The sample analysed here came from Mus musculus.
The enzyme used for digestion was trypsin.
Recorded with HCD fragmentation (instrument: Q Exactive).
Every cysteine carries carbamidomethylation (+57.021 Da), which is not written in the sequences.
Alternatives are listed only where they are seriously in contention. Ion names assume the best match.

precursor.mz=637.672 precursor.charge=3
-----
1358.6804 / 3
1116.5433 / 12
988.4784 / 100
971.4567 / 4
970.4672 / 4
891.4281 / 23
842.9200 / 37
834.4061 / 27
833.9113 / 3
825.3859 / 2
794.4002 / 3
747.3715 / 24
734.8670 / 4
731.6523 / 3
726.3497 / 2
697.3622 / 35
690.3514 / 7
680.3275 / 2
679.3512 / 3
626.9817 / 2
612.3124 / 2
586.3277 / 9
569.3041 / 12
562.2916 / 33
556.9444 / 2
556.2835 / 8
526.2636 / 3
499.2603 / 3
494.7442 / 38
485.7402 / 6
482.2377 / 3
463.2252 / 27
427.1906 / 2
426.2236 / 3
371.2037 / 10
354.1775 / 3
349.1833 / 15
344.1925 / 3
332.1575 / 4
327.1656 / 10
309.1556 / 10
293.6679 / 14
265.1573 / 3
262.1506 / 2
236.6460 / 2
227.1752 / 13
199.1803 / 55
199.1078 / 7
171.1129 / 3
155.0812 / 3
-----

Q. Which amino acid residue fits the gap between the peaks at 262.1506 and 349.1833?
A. Taking the difference yields 87.0327, in agreement with serine (S), residue mass 87.0320.

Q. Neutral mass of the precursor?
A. 1909.994 Da, from (m/z − 1.00728) × 3.

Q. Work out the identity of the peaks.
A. y2+ +SR at 262.15, y3+ +S at 349.18, y4+ +N at 463.23, y5+ +V at 562.29, y6+ +Q at 690.35, y7+ +G at 747.37, y8+ +S at 834.41, y9+ +G at 891.43, y10+ +P at 988.48, y10++ at 494.74, y11+ +Q at 1116.54, y12+ +K[+114.0429] at 1358.68, y14++ +TQ at 794.40, y15++ +P at 842.92, b2+ +LL at 227.18, y3-NH3+ at 332.16, y10-H2O+ at 970.47, y10-NH3+ at 971.46, y10-H2O++ at 485.74, y13-H2O++ at 734.87, y15-H2O++ at 833.91, a2+ at 199.18, int(PG) at 155.08, int(PT-CO) at 171.11, int(PT) at 199.11, int(PTQ-H2O) at 309.16, int(PTQ) at 327.17, int(QK[+114.0429]) at 371.20, int(PGSGQ) at 427.19, int(QK[+114.0429]Q) at 499.26, int(PGSGQV) at 526.26, int(PTQK[+114.0429]) at 569.30, int(PTQK[+114.0429]Q) at 697.36

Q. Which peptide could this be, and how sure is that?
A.
1) LLPTQK[+114.0429]QPGSGQVNSSR (prob. 0.99)

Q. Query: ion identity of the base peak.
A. The peak at m/z 988.4784 comes from y10+, that is, the last 10 residues (PGSGQVNSSR), charge 1+.

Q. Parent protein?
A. mRNA decay activator protein ZFP36L1 (Zfp36l1, P23950), residues 98 to 114.

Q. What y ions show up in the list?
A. y2, y3, y4, y5, y6, y7, y8, y9, y10, y11, y12, y14 and y15.

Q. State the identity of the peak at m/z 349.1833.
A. Ion: y3+. m/z: 349.1833. Corresponds to the last 3 residues (SSR), charge 1+.